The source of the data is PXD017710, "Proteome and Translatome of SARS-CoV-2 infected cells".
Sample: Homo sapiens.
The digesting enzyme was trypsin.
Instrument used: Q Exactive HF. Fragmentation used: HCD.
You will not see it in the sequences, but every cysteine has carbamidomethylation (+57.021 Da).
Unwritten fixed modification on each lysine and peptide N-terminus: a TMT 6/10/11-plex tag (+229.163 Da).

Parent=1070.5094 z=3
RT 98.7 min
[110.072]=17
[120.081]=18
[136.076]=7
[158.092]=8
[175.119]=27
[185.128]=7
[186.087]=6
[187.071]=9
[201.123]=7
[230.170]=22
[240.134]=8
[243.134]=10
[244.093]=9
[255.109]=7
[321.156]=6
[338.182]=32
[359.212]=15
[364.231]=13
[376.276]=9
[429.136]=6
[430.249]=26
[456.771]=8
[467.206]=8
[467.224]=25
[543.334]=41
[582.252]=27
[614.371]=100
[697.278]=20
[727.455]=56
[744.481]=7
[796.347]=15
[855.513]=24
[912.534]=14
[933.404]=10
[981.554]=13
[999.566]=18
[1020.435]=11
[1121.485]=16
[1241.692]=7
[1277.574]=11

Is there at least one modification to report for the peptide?
Nope.

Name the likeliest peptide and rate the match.
EALALQGSLEFDDAGGEGVTSHVDDEYR
Match probability: 0.99

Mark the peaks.
b4 = 614.371, b5 = 727.455, b3 = 543.334, y2 = 338.182, y4 = 582.252, y1 = 175.119, b2 = 430.249, y3 = 467.224, b6 = 855.513, cleaved tag = 230.170, y5 = 697.278, immonium F = 120.081, b8 = 999.566, immonium H = 110.072, y9 = 1121.485, b1 = 359.212, y6 = 796.347, b7 = 912.534, b8-H2O = 981.554, y8 = 1020.435, y11 = 1277.574, y7 = 933.404, internal LE = 243.134, internal DAG = 244.093, internal DA = 187.071, y1-NH3 = 158.092, y7++ = 467.206, b10 = 1241.692, internal AL = 185.128, immonium Y = 136.076, internal SL = 201.123, y2-NH3 = 321.156, internal QG = 186.087